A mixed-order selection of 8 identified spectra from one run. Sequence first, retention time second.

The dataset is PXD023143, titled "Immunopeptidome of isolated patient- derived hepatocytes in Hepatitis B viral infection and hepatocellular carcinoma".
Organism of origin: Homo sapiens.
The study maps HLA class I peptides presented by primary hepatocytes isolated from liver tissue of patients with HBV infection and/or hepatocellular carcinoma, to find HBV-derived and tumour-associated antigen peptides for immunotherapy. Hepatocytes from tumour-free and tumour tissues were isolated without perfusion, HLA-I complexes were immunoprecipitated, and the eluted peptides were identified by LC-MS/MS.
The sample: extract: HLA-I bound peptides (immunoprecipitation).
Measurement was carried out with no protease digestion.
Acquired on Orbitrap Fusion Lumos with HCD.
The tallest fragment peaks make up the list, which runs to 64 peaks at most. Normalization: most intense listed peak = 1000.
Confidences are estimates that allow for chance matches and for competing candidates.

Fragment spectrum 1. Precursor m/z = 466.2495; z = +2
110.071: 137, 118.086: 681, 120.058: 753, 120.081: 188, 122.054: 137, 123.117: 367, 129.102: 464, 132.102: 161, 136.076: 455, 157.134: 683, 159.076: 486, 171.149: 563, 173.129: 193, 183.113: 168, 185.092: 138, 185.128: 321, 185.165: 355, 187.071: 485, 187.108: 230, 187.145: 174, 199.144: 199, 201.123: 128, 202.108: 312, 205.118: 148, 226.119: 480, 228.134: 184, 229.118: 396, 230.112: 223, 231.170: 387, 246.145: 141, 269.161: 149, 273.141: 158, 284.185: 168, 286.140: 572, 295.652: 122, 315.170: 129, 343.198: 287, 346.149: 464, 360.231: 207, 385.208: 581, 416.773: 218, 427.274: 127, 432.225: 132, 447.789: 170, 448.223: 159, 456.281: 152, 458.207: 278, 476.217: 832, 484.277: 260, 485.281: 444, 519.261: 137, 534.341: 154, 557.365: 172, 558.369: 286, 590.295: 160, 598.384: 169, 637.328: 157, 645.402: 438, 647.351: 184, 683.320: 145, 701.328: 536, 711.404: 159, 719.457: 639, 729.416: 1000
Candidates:
#1 ALM(+15.99)GSPQLV - very high
Explained peaks: y1 = 118.086, y2 = 231.170, y4 = 456.281, b2 = 185.128, b5 = 476.217, b7 = 701.328, b5-H2O = 458.207, b7-CH4SO = 637.328, b7-H2O = 683.320, a2 = 157.134, a5 = 448.223
Eluted at 58.1 min

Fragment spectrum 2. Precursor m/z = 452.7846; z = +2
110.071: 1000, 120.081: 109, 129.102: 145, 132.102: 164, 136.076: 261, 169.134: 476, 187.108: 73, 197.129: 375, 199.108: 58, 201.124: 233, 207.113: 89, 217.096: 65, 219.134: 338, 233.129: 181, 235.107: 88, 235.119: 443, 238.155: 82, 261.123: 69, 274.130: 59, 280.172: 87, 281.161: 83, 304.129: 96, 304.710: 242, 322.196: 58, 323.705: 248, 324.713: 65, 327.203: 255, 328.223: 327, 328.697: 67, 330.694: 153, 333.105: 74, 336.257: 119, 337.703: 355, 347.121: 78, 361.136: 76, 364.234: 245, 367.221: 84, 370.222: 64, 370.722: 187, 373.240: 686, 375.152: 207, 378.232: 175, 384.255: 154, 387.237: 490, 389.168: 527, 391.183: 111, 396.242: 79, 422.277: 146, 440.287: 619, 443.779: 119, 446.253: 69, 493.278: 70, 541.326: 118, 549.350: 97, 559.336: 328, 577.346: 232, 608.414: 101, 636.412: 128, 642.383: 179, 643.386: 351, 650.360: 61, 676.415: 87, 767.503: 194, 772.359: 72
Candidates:
#1 HPTKIPVI - very high
Explained peaks: y1 = 132.102, y3 = 328.223, y7 = 767.503, y7²⁺ = 384.255, b2 = 235.119, b5 = 577.346, b6²⁺ = 337.703, b7²⁺ = 387.237, b4-H2O = 446.253, b5-H2O = 559.336, b5-H2O²⁺ = 280.172, b6-H2O²⁺ = 328.697, b7-H2O²⁺ = 378.232, a5 = 549.350, prec-H2O²⁺ = 443.779, PTK internal = 327.203, PTKI internal = 440.287, PTKIPV internal = 636.412, imm. H = 110.071
Eluted at 47.5 min

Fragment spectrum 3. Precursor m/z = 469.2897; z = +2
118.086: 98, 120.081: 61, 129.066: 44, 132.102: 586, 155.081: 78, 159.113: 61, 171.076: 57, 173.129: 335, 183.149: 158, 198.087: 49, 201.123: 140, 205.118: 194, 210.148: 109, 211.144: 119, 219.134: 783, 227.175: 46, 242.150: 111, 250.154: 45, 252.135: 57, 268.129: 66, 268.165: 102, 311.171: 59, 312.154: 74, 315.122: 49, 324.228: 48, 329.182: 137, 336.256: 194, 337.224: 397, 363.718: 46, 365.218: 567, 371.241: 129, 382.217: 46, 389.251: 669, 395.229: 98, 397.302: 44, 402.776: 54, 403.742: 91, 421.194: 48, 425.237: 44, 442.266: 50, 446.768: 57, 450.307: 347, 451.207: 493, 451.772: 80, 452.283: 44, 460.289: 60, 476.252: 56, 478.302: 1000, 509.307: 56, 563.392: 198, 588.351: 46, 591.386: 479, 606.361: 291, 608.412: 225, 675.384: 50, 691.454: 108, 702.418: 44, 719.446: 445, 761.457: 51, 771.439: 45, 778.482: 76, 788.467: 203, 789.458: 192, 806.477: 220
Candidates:
#1 LPGPILQSI - high
#2 PGPILQSIL - very low
Explained peaks under the best match: y1 = 132.102, y2 = 219.134, b2 = 211.144, b3 = 268.165, b4 = 365.218, b5 = 478.302, b6 = 591.386, b7 = 719.446, b8 = 806.477, y2-H2O = 201.123, y3-H2O = 329.182, y4-H2O = 442.266, b3-H2O = 250.154, b7-NH3 = 702.418, b8-H2O = 788.467, a2 = 183.149, a4 = 337.224, a5 = 450.307, a6 = 563.392, a7 = 691.454, a8 = 778.482, prec-H2O²⁺ = 460.289, PG internal = 155.081, IL internal = 227.175, LQ internal = 242.150, PGP internal = 252.135, PIL internal = 324.228, PILQ internal = 452.283, PGPILQ internal = 606.361
Eluted at 82.5 min

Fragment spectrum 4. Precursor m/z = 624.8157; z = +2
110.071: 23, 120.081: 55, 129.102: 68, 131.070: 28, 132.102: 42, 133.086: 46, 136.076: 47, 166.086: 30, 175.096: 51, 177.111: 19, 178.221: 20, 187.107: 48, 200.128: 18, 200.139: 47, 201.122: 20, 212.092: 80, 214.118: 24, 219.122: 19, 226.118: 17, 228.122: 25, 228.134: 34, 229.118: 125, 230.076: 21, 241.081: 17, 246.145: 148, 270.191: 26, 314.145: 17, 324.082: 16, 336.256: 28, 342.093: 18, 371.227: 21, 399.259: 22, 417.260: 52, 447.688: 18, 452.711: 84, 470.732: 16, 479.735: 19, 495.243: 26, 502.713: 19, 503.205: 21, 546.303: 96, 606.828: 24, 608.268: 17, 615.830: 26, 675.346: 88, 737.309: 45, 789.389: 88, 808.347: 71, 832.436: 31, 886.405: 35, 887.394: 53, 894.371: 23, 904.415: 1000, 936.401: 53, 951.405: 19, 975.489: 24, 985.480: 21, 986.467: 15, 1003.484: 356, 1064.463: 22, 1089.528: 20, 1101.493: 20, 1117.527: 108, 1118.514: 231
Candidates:
#1 RLFEENDVNL - very high
Explained peaks: y1 = 132.102, y2 = 246.145, b2 = 270.191, b3 = 417.260, b4 = 546.303, b5 = 675.346, b6 = 789.389, b7 = 904.415, b7²⁺ = 452.711, b8 = 1003.484, b9 = 1117.527, y2-H2O = 228.134, y2-NH3 = 229.118, b7-H2O = 886.405, b7-NH3 = 887.394, b8-H2O = 985.480, b8-NH3 = 986.467, a8 = 975.489, a9 = 1089.528, VN internal = 214.118, ND internal = 230.076, imm. F = 120.081
Eluted at 62.4 min

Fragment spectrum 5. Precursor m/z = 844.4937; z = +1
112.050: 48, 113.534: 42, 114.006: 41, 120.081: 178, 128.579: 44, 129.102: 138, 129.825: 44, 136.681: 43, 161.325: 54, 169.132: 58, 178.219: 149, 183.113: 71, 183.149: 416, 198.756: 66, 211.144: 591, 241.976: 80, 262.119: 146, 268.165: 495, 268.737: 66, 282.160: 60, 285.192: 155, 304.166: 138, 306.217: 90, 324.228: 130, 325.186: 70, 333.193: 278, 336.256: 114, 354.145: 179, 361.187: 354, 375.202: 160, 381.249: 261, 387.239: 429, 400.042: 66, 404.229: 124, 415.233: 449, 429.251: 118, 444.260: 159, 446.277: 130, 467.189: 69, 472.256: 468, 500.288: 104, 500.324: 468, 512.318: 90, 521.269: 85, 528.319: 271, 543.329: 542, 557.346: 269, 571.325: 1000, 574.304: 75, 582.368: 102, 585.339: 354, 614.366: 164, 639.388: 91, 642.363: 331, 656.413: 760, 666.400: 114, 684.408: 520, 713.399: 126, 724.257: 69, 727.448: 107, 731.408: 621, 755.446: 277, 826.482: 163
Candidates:
#1 IPLGFGVAA - very high
Explained peaks: y6 = 521.269, y8 = 731.408, b2 = 211.144, b3 = 324.228, b4 = 381.249, b5 = 528.319, b6 = 585.339, b7 = 684.408, b8 = 755.446, b7-H2O = 666.400, a2 = 183.149, a5 = 500.324, a6 = 557.346, a7 = 656.413, a8 = 727.448, prec-H2O = 826.482, GFG internal = 262.119, PLG internal = 268.165, FGV internal = 304.166, GFGV internal = 361.187, LGFG internal = 375.202, PLGF internal = 415.233, PLGFG internal = 472.256, PLGFGV internal = 571.325, imm. F = 120.081
Eluted at 79.9 min

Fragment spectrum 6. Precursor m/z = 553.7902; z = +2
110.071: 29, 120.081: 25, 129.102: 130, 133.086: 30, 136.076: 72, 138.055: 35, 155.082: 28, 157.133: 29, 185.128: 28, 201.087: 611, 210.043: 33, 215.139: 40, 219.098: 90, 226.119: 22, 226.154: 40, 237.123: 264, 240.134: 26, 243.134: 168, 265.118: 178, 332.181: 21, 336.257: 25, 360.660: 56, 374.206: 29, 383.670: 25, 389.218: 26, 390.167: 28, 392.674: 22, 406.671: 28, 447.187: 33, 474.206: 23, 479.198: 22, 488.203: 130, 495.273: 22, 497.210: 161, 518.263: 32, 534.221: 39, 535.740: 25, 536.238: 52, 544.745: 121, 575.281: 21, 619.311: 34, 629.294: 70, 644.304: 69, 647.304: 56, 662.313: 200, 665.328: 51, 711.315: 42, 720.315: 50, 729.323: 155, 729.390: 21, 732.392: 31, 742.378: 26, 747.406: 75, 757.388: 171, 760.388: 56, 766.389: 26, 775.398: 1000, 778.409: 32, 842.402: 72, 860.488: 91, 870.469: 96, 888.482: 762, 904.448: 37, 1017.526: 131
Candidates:
#1 KPYEGSILEA - very high
Explained peaks: y2 = 219.098, y3 = 332.181, b2 = 226.154, b3 = 389.218, b4 = 518.263, b5 = 575.281, b6 = 662.313, b7 = 775.398, b8 = 888.482, b9 = 1017.526, y2-H2O = 201.087, b6-H2O = 644.304, b7-H2O = 757.388, b8-H2O = 870.469, a7 = 747.406, a8 = 860.488, LE-CO internal = 215.139, LE internal = 243.134, PYE internal = 390.167, PYEG internal = 447.187, PYEGS internal = 534.221, PYEGSI internal = 647.304, imm. Y = 136.076
Eluted at 51.7 min

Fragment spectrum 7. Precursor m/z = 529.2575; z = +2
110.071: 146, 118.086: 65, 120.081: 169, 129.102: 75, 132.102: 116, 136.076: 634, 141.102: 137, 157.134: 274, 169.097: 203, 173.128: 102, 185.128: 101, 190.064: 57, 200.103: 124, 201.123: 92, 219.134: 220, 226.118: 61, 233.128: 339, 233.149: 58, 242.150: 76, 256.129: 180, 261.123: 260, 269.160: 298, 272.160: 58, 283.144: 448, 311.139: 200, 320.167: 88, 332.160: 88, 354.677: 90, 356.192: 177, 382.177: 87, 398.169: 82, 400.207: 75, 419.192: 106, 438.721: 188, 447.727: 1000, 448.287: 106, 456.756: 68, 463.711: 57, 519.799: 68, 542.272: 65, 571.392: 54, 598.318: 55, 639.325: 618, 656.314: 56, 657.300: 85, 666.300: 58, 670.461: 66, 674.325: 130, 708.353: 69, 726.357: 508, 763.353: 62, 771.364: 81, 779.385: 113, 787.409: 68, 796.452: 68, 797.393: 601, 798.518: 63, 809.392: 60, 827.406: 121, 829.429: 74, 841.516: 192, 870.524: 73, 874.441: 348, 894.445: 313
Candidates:
#1 YPASPWSHI - very high
Explained peaks: y1 = 132.102, y2 = 269.160, y3 = 356.192, y4 = 542.272, y5 = 639.325, y5²⁺ = 320.167, y6 = 726.357, y7 = 797.393, y8 = 894.445, y8²⁺ = 447.727, b2 = 261.123, b3 = 332.160, b4 = 419.192, b8²⁺ = 463.711, y6-H2O²⁺ = 354.677, y7-H2O = 779.385, y8-H2O²⁺ = 438.721, a2 = 233.128, PA-CO internal = 141.102, PA internal = 169.097, PAS internal = 256.129, imm. H = 110.071, imm. Y = 136.076
Eluted at 64.6 min

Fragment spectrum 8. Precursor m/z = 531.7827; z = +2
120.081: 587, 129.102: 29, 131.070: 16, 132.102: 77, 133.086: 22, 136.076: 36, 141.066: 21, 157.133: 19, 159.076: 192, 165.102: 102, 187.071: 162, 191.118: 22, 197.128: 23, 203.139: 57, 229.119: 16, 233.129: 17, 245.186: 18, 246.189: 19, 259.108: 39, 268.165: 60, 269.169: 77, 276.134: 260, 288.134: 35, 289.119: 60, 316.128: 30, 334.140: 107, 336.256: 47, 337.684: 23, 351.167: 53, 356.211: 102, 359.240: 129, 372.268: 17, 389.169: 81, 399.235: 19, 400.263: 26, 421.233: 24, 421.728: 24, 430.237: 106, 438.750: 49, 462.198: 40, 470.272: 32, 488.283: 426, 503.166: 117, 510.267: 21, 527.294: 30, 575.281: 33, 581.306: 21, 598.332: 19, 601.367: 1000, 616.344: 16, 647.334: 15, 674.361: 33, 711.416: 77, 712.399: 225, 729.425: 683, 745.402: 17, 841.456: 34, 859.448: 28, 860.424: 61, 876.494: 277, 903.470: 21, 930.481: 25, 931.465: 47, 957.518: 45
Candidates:
#1 DAFQLERAI - very high
Explained peaks: y1 = 132.102, y2 = 203.139, y3 = 359.240, y4 = 488.283, y5 = 601.367, y6 = 729.425, y7 = 876.494, y7²⁺ = 438.750, b2 = 187.071, b3 = 334.140, b4 = 462.198, b5 = 575.281, b7 = 860.424, b8 = 931.465, y4-H2O = 470.272, y6-H2O = 711.416, y6-NH3 = 712.399, y6-H2O²⁺ = 356.211, y7-NH3²⁺ = 430.237, b3-H2O = 316.128, a2 = 159.076, a8 = 903.470, FQ internal = 276.134, LER internal = 399.235, QLER internal = 527.294, imm. F = 120.081
Eluted at 68.8 min